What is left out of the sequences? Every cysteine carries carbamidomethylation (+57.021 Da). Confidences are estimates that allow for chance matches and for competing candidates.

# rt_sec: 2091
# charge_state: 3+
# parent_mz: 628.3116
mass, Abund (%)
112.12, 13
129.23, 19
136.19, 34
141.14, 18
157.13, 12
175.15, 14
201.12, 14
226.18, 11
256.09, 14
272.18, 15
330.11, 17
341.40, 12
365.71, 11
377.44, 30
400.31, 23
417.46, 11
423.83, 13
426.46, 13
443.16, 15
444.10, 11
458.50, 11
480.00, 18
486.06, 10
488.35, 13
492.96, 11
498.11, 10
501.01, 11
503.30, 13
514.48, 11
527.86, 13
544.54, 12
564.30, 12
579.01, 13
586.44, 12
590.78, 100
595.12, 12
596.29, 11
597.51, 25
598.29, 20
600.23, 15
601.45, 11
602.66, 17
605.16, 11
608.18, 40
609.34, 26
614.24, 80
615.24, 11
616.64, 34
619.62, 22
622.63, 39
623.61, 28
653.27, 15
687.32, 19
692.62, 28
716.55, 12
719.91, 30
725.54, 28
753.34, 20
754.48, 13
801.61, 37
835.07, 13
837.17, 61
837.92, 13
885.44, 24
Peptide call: LPAYDEVKDDKEAYAR
ID confidence: secure
Mods: none | Theoretical neutral mass: 1881.9109 Da | Error: +1.1 ppm | Residues the ladder does not order: D5-A15
Fragment annotation:
175.15	y1+
719.91	y12++
801.61	y13++
837.17	y14++
885.44	y15++
590.78	y15+++
157.13	y1-H2O+
622.63	prec-H2O+++
136.19	imm(Y)

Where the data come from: Derived from Methylorubrum extorquens PA1. The sample: strain: PA1; material: bacterial cells. Proteolysis was carried out with trypsin. The instrument in this experiment was Orbitrap Fusion; ions were fragmented by HCD. Fragment m/z values are accurate only to about 0.5.